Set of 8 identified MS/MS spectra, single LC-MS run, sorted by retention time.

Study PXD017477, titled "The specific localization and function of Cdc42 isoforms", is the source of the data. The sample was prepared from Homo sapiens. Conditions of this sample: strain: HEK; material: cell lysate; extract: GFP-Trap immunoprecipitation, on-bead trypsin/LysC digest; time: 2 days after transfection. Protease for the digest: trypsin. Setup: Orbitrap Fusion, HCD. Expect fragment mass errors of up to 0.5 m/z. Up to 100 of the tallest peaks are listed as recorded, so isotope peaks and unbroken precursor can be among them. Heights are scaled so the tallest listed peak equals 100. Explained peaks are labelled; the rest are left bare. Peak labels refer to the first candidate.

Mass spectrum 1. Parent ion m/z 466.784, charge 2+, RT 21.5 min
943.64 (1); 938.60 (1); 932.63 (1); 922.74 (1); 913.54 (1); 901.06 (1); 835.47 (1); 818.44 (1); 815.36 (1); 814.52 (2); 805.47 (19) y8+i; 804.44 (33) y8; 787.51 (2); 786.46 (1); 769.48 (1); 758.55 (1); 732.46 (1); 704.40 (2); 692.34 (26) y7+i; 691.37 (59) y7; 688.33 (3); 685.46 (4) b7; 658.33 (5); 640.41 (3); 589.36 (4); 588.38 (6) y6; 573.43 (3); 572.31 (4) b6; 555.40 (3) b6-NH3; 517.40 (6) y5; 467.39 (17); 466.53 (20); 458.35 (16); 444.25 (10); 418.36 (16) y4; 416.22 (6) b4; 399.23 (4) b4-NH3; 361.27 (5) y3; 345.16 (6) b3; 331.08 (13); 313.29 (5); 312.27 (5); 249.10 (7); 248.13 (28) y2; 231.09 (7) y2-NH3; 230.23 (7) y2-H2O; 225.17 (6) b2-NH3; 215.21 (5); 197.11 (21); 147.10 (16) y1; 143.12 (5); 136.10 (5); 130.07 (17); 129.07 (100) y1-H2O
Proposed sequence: KICAVGITK - high, 90%

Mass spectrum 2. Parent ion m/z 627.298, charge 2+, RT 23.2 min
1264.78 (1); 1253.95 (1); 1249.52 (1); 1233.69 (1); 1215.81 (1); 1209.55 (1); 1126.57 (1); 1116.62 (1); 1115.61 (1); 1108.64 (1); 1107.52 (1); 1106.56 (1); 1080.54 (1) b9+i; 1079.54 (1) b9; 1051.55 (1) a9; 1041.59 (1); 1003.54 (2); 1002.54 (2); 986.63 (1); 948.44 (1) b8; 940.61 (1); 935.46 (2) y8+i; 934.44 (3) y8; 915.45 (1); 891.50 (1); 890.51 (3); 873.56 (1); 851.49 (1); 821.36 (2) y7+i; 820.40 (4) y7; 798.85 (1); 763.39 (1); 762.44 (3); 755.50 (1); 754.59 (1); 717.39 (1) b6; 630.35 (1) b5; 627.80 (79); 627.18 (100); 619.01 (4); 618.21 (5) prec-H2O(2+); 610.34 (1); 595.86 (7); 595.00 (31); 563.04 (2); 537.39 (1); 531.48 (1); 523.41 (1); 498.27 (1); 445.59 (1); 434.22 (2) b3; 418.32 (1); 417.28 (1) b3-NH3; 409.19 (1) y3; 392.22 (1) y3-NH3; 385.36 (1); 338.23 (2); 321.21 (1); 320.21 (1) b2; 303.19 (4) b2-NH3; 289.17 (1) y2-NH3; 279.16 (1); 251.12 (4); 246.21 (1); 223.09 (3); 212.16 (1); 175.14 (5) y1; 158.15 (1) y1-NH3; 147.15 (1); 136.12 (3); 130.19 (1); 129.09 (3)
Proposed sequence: YRNPVSQCMR - high, 90%

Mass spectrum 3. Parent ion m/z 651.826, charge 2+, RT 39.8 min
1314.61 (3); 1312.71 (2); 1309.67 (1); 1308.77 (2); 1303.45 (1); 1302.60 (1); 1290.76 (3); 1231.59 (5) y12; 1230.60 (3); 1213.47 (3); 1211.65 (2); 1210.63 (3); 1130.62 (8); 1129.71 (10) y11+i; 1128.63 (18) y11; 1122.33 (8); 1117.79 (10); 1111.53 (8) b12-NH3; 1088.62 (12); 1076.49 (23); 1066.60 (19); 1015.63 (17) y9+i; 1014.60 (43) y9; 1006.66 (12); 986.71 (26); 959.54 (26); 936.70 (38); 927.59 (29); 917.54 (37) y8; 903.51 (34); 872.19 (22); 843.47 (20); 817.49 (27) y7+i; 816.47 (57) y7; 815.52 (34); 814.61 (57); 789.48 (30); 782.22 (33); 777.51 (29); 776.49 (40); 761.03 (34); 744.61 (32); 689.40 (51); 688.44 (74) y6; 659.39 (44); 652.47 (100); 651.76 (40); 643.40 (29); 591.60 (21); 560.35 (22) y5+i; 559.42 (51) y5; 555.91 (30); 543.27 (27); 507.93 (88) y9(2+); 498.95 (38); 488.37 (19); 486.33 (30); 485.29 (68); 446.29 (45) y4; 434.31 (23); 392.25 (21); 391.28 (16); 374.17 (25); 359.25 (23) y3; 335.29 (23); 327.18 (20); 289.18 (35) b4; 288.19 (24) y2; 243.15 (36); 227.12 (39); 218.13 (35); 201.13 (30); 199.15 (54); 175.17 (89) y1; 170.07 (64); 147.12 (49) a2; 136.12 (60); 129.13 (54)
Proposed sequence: ACGGPTQELSALR - high, 90%

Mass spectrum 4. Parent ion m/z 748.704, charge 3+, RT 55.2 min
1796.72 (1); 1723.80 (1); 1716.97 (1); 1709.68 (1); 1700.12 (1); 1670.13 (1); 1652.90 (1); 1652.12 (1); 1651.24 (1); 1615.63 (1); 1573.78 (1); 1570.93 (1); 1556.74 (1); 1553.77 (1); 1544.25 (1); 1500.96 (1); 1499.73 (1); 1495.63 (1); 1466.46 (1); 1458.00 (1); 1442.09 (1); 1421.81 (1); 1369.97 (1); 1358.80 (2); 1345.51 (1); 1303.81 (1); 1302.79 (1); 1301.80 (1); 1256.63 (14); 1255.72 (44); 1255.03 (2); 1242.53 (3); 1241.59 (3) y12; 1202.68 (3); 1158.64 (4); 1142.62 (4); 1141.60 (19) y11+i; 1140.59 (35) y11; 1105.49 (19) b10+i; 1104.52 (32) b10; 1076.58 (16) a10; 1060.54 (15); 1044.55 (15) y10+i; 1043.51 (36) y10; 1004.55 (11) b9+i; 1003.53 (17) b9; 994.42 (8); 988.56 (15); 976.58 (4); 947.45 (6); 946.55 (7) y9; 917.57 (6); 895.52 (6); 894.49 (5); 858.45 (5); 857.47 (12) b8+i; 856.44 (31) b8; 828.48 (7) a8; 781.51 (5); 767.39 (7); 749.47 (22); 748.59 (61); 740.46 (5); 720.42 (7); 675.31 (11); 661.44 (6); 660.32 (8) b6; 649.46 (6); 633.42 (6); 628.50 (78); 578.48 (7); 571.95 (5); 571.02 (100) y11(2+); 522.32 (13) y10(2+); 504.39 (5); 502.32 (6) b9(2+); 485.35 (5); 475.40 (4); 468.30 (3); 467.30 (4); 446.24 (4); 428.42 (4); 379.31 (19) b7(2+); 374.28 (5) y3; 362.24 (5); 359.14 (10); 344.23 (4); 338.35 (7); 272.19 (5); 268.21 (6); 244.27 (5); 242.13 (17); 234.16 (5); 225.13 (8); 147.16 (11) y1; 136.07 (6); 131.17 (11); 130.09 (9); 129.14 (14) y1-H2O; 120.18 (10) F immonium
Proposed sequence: AAREECPVFTPPGGETLDQVK - high, 90%

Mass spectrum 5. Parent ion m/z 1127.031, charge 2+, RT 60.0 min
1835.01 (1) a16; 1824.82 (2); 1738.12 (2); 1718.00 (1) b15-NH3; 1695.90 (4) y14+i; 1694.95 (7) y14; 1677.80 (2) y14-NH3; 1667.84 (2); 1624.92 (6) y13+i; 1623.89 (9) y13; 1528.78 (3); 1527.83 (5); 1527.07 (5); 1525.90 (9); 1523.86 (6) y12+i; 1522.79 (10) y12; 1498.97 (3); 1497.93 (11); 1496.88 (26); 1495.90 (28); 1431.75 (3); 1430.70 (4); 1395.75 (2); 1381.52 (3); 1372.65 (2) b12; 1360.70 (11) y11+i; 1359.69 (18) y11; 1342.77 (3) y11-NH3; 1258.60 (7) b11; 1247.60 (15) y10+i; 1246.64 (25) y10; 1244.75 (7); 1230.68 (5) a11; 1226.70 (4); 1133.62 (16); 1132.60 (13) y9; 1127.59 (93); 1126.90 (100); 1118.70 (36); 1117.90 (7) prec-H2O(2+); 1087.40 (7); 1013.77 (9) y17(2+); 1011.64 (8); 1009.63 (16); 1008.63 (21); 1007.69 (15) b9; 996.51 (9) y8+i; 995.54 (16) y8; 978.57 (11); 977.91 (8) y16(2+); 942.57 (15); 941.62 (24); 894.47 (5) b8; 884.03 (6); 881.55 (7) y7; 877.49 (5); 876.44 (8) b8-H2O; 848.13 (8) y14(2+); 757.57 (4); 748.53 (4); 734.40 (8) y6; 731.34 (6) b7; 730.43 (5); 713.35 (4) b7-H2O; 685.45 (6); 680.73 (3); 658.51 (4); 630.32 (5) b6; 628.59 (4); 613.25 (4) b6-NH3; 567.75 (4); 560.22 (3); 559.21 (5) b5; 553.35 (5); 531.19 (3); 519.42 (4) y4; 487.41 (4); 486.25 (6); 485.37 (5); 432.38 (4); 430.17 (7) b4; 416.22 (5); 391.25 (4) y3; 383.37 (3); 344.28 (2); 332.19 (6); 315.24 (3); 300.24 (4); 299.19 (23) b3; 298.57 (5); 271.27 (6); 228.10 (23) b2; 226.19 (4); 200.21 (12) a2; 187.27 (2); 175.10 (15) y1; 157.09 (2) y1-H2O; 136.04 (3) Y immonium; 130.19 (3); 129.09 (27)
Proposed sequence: NLAMEATYINHNFSQQCLR - high, 90%

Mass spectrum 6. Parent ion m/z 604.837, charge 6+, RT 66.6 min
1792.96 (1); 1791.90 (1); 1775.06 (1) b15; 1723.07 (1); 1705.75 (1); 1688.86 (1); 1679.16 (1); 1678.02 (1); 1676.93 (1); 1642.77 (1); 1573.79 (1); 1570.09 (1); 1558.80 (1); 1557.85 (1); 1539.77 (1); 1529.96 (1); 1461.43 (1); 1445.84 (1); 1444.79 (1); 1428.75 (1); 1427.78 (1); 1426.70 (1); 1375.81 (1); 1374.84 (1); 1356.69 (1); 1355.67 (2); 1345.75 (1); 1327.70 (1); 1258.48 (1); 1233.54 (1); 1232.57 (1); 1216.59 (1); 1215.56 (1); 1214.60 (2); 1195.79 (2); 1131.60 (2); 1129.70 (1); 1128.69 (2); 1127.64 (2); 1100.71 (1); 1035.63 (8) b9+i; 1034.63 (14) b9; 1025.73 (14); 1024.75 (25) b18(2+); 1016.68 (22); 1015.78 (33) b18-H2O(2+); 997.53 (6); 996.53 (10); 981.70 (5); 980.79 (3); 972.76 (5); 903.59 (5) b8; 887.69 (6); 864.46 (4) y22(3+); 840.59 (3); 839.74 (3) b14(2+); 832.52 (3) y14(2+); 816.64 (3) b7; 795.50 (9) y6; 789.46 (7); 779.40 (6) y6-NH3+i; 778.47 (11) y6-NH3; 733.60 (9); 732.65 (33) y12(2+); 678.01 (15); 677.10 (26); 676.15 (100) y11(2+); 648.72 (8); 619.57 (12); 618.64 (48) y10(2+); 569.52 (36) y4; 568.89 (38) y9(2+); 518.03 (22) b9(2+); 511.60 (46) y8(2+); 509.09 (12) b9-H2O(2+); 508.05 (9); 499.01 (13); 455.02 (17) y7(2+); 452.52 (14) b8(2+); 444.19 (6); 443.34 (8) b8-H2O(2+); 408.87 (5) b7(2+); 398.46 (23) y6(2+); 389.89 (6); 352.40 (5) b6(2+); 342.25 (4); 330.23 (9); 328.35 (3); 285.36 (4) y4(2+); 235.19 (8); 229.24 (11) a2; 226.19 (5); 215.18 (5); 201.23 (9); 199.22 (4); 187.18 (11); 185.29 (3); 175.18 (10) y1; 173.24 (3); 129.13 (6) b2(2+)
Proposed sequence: KKPHIVISMPQDFRPVSSIIDVDILPETHRR - very high, 99%

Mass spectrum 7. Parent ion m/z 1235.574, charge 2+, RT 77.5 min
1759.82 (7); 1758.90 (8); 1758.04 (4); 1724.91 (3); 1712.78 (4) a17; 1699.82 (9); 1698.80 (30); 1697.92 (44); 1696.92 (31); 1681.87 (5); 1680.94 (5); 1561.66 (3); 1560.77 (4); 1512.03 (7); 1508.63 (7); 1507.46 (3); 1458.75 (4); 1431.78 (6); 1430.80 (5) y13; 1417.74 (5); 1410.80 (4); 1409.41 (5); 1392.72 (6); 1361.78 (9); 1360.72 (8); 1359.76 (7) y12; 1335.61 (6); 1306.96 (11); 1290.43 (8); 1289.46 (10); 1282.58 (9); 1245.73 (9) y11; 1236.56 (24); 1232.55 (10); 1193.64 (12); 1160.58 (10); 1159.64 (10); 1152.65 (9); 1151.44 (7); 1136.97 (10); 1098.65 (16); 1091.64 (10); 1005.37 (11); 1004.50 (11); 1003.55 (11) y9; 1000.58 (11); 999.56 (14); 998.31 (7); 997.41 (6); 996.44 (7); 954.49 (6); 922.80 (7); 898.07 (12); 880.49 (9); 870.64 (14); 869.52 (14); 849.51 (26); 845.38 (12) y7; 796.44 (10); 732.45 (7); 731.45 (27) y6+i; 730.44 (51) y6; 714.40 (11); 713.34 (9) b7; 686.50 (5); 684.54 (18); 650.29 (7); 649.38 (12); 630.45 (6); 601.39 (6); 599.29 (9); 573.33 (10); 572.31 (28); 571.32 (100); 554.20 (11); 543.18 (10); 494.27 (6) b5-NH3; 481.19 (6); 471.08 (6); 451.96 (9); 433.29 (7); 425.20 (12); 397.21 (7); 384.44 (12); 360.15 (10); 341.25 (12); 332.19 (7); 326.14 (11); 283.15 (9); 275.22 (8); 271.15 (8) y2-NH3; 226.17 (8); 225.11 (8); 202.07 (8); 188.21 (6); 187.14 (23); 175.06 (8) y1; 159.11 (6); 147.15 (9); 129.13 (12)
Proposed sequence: LGPQDSDPTEANLESADPELCIR - high, 90%

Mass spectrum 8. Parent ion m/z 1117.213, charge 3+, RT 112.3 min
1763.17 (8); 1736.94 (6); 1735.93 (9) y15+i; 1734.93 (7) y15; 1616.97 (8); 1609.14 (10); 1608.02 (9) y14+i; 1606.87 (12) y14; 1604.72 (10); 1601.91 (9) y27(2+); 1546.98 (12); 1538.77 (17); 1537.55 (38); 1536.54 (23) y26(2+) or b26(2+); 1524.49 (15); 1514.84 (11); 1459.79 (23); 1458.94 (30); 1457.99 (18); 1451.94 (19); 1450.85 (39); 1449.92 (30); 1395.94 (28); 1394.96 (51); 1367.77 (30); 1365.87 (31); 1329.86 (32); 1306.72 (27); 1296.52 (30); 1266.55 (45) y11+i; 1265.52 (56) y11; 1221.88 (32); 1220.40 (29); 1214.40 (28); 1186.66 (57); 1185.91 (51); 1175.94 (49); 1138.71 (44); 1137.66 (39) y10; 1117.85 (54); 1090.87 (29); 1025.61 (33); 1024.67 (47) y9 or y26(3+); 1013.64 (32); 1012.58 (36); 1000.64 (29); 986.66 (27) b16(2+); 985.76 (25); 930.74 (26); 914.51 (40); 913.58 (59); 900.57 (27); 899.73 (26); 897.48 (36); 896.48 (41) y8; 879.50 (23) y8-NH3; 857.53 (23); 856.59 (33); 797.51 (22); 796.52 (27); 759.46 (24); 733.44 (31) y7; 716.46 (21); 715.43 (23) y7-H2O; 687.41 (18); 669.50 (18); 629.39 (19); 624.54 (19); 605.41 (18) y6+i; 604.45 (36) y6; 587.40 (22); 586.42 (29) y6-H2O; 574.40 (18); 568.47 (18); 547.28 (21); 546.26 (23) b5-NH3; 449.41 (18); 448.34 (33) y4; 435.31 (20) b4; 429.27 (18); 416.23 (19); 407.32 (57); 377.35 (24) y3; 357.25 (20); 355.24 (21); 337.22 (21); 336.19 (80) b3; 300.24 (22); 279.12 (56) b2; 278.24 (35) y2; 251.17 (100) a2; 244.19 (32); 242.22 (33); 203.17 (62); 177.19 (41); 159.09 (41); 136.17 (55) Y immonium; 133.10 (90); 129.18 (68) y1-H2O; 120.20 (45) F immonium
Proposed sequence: FMGVQMETFMLHYQDLLQLQYEGVAVMK - very high, 99%